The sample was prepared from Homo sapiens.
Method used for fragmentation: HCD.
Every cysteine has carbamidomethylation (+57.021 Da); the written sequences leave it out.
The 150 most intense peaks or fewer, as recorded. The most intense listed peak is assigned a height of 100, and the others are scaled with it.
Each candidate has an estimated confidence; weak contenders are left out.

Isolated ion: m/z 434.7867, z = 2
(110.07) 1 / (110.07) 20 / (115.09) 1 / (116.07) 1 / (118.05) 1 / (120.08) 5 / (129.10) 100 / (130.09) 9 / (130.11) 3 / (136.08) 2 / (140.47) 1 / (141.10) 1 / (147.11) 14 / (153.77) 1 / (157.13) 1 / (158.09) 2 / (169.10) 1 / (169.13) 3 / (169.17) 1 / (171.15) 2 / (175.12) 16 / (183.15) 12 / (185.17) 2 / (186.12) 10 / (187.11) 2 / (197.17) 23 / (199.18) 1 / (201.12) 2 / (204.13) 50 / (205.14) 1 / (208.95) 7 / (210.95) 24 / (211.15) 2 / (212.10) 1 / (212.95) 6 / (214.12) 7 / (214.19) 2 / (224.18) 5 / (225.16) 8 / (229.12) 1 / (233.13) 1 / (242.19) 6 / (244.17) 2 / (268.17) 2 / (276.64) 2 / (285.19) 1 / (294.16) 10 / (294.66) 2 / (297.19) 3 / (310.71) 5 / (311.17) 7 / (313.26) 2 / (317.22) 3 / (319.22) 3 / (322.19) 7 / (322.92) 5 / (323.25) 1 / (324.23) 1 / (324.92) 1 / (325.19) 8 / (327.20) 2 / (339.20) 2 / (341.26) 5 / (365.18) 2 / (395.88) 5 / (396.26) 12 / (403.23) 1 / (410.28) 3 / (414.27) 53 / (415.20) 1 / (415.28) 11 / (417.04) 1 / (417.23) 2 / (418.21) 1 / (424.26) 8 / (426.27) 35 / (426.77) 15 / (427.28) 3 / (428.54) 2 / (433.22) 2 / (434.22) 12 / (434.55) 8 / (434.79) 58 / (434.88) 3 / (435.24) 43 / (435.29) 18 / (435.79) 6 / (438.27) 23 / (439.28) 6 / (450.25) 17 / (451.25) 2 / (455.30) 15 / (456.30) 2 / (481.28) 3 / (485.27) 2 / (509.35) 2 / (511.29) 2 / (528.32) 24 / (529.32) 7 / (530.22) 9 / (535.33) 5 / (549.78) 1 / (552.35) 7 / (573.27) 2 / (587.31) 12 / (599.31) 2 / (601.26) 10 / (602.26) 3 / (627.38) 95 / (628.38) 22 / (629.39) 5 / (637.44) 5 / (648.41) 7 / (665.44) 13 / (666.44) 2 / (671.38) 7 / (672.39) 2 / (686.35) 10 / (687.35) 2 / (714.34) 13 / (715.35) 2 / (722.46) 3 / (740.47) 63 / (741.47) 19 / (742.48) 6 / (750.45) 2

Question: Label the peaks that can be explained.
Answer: [(147.11, "y(1) +K"), (204.13, "y(2) +G"), (317.22, "y(3) +I"), (414.27, "y(4) +P"), (528.32, "y(5) +N"), (627.38, "y(6) +V"), (740.47, "y(7) +I"), (242.19, "b(2) +KI"), (341.26, "b(3) +V"), (455.30, "b(4) +N"), (552.35, "b(5) +P"), (665.44, "b(6) +I"), (722.46, "b(7) +G"), (129.10, "y(1)-H2O"), (130.09, "y(1)-NH3"), (186.12, "y(2)-H2O"), (187.11, "y(2)-NH3"), (396.26, "y(4)-H2O"), (511.29, "y(5)-NH3"), (224.18, "b(2)-H2O"), (225.16, "b(2)-NH3"), (323.25, "b(3)-H2O"), (324.23, "b(3)-NH3"), (438.27, "b(4)-NH3"), (535.33, "b(5)-NH3"), (268.17, "b(5)-NH3²⁺"), (648.41, "b(6)-NH3"), (214.19, "a(2)"), (313.26, "a(3)"), (637.44, "a(6)"), (426.27, "p-NH3²⁺"), (434.79, "p²⁺"), (183.15, "int(PI-CO)"), (211.15, "int(PI)"), (212.10, "int(NP)"), (214.12, "int(VN)"), (311.17, "int(VNP)"), (325.19, "int(NPI)"), (327.20, "int(IVN)"), (424.26, "int(IVNP)"), (130.11, "y(1)-H2O 13C"), (205.14, "y(2) 13C"), (415.28, "y(4) 13C"), (426.77, "p-NH3²⁺ 13C"), (427.28, "p-NH3²⁺ 13C2"), (435.29, "p²⁺ 13C"), (435.79, "p²⁺ 13C2"), (439.28, "b(4)-NH3 13C"), (456.30, "b(4) 13C"), (529.32, "y(5) 13C"), (628.38, "y(6) 13C"), (629.39, "y(6) 13C2"), (666.44, "b(6) 13C"), (741.47, "y(7) 13C"), (742.48, "y(7) 13C2")]

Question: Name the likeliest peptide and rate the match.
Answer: KIVNPIGK 99%

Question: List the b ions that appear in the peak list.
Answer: b2, b3, b4, b5, b6 and b7.

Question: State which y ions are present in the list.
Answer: y1, y2, y3, y4, y5, y6 and y7.

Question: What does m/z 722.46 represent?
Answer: Ion: b(7). m/z: 722.46. Corresponds to the first 7 residues (KIVNPIG), charge 1+.